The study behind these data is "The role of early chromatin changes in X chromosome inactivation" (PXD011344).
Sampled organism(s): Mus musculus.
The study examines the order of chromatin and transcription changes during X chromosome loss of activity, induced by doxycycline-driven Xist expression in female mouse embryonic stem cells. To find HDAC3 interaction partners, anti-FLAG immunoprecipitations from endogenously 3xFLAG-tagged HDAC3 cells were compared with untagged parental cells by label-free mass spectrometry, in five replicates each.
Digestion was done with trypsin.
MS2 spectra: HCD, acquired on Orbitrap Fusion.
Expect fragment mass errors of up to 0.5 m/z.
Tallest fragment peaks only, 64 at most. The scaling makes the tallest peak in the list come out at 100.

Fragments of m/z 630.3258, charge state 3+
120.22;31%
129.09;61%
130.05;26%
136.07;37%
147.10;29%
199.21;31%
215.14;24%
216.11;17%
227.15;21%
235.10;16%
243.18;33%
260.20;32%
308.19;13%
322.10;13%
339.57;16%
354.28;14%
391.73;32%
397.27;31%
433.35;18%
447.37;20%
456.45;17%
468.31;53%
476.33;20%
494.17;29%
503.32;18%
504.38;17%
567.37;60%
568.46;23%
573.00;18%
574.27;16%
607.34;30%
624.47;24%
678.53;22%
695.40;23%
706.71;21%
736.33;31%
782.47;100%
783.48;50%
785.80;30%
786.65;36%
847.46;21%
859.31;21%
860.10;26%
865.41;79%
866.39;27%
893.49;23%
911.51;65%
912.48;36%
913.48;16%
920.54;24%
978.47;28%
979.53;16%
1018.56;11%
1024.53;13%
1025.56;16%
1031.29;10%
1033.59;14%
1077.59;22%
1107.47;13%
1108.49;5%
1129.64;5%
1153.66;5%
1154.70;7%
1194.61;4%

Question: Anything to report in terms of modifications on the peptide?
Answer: No modification to report.

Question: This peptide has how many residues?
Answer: Number of residues: 16.

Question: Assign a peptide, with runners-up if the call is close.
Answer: SDKYIEELESQVAHLK
Conf.: very strong, 99%

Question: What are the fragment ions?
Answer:
  782.47 y7+
  865.41 b7+
  911.51 y8+
  129.09 y1-H2O+
  567.37 y5+
  468.31 y4+
  783.48 y7+ isotope
  136.07 Imm-Y
  912.48 y8+ isotope
  243.18 y2-NH3+
  260.20 y2+
  391.73 y7++
  736.33 b6+
  397.27 y3+
  199.21 y3++
  607.34 b5+
  494.17 b4+
  147.10 y1+
  978.47 b8+
  866.39 b7+ isotope
  624.47 precursor-H2O+++
  568.46 y5+ isotope
  695.40 y6+
  847.46 b7-H2O+
  447.37 y8-H2O++
  433.35 b7++
  456.45 y8++
  979.53 b8+ isotope
  1024.53 y9+
  1107.47 b9+
  1108.49 b9+ isotope
  1153.66 y10+
  1194.61 b10+

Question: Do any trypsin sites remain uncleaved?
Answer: 1; cleavage was missed after K3.

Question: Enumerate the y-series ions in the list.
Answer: y1, y2, y3, y4, y5, y6, y7, y8, y9 and y10.